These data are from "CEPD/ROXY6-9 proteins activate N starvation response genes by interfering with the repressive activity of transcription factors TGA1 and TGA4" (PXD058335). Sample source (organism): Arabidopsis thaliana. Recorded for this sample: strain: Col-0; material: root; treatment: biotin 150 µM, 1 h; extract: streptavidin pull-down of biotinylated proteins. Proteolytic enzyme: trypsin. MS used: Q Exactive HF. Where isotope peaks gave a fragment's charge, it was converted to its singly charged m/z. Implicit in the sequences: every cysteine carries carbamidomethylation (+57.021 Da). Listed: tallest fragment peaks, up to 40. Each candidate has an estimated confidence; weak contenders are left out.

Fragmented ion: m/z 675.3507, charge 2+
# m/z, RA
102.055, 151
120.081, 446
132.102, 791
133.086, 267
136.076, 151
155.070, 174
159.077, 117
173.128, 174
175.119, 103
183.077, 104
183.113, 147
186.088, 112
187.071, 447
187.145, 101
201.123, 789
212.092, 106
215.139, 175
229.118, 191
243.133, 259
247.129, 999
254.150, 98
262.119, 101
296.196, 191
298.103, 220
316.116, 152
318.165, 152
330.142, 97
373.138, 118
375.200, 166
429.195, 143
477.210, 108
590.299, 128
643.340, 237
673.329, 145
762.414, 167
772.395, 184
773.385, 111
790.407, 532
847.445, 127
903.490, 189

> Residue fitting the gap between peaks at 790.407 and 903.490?
The observed gap, 113.083, agrees with the residue mass of leucine or isoleucine (L/I), 113.084.

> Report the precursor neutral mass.
The value is 1348.687 Da, the product of (m/z − 1.00728) and 2.

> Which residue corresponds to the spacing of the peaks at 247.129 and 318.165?
Measured gap 71.036 versus residue mass 71.037: a match to alanine (A).

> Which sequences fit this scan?
VTLSQNFLEADI
Confidence: almost certain
Alternatives: none

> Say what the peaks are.
247.129 y2
132.102 y1
201.123 b2
790.407 b7
187.071 AD internal
120.081 F immonium
243.133 LE internal
643.340 b6
298.103 EAD-H2O internal
296.196 b3-H2O
229.118 y2-H2O
903.490 b8
772.395 b7-H2O
215.139 TL internal
173.128 a2
762.414 a7
375.200 NFL internal
318.165 y3
316.116 EAD internal
102.055 E immonium
183.113 b2-H2O
429.195 y4-H2O
159.077 AD-CO internal
773.385 b7-NH3
477.210 SQNF internal
262.119 NF internal
187.145 TL-CO internal
330.142 SQN internal

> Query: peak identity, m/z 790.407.
m/z 790.407 is assigned as b7, that is, the first 7 residues (VTLSQNF), charge 1+.

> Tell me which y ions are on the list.
y1, y2 and y3.